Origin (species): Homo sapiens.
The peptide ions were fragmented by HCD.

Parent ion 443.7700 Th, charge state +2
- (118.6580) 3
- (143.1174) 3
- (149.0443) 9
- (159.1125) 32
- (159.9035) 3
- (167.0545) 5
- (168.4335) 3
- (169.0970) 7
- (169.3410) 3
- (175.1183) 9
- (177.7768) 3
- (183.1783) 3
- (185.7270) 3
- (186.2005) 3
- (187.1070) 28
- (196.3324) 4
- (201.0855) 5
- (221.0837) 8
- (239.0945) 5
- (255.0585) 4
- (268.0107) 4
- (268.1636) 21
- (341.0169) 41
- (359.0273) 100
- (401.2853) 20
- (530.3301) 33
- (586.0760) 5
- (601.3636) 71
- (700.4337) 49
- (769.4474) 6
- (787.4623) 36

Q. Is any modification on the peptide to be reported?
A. No, none.

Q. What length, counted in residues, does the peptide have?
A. 8 residues in total.

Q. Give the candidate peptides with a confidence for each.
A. VSVAELLR
Assignment confidence: confident, 99%

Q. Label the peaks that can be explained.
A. a2 = 159.1125, b2-18 = 169.0970, y1 = 175.1183, b2 = 187.1070, internal AE = 201.0855, b3-18 = 268.1636, y3 = 401.2853, y4 = 530.3301, y5 = 601.3636, y6 = 700.4337, y7-18 = 769.4474, y7 = 787.4623

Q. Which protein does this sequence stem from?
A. DNA-directed RNA polymerase III subunit RPC4 (POLR3D, P05423), residues 249 to 256.

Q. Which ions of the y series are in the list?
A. y1, y3, y4, y5, y6 and y7.

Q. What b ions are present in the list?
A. b2.